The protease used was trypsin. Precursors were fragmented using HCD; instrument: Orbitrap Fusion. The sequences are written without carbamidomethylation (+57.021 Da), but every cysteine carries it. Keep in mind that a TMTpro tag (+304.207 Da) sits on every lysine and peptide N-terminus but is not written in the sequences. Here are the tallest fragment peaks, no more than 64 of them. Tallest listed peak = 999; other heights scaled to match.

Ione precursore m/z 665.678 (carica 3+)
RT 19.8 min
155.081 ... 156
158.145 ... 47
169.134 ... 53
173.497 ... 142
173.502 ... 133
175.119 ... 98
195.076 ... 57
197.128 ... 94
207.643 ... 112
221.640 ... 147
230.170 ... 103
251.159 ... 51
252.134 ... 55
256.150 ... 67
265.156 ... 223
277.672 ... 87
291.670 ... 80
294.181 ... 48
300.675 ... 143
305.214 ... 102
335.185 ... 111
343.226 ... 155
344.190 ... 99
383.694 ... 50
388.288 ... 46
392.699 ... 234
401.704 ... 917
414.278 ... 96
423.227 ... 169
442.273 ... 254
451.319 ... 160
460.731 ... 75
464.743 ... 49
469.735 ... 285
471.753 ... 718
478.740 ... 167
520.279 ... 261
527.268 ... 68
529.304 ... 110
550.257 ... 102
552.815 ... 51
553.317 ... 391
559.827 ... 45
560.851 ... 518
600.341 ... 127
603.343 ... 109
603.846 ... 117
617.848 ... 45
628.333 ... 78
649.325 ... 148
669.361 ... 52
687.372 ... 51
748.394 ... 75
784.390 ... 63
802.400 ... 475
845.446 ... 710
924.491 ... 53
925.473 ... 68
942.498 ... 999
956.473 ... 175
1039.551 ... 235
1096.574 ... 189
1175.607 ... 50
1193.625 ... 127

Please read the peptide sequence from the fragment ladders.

The neutral mass of the precursor (m/z 665.678, 3+) is 1994.012 Da.

Start at 19.018 (water plus a proton) and follow the y series from the C-terminus:
y1 175.119: +156.101 = R
y? 550.257: +375.138 = residues left unassigned
y? 649.325: +99.068 = V
y? 748.394: +99.069 = V
y? 845.446: +97.052 = P
y? 942.498: +97.052 = P
y? 1039.551: +97.053 = P
y? 1096.574: +57.023 = G
y? 1193.625: +97.051 = P
Intact peptide (MH+) less the final y ion: 801.39 = residues left unassigned

b series from the N-terminal end, starting value H+ (1.007):
b1 442.273: +441.266 = H with the terminal +304.21
b2 529.304: +87.031 = S
b3 600.341: +71.037 = A
b4 687.372: +87.031 = S
b5 802.400: +115.028 = D
b7 956.473: +154.073 = a gap, perhaps G + P

Partial sequence: HSASDPGPPPVV<375.138>R.

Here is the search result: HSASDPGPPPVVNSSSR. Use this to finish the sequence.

375.138: NSSS, 375.139 by calculation
The whole peptide comes to 1994.014 Da, against 1994.012 measured.

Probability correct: 0.99
Peak labels:
m/z 155.081: internal PG
m/z 169.134: internal PV-CO
m/z 175.119: y(1)
m/z 197.128: internal PV
m/z 221.640: b(1)^2+
m/z 252.134: internal PGP
m/z 256.150: b(2)-H2O^2+
m/z 265.156: b(2)^2+
m/z 291.670: b(3)-H2O^2+
m/z 294.181: internal PPV
m/z 300.675: b(3)^2+
m/z 305.214: cleaved tag
m/z 335.185: b(4)-H2O^2+
m/z 344.190: b(4)^2+
m/z 392.699: b(5)-H2O^2+
m/z 401.704: b(5)^2+
m/z 414.278: a(1)
m/z 423.227: y(8)^2+
m/z 442.273: b(1)
m/z 469.735: b(7)-H2O^2+
m/z 471.753: y(9)^2+
m/z 478.740: b(7)^2+
m/z 520.279: y(10)^2+
m/z 527.268: b(8)^2+
m/z 529.304: b(2)
m/z 550.257: y(5)
m/z 600.341: b(3)
m/z 649.325: y(6)
m/z 669.361: b(4)-H2O
m/z 687.372: b(4)
m/z 748.394: y(7)
m/z 784.390: b(5)-H2O
m/z 802.400: b(5)
m/z 845.446: y(8)
m/z 924.491: y(9)-H2O
m/z 925.473: y(9)-NH3
m/z 942.498: y(9)
m/z 956.473: b(7)
m/z 1039.551: y(10)
m/z 1096.574: y(11)
m/z 1175.607: y(12)-H2O
m/z 1193.625: y(12)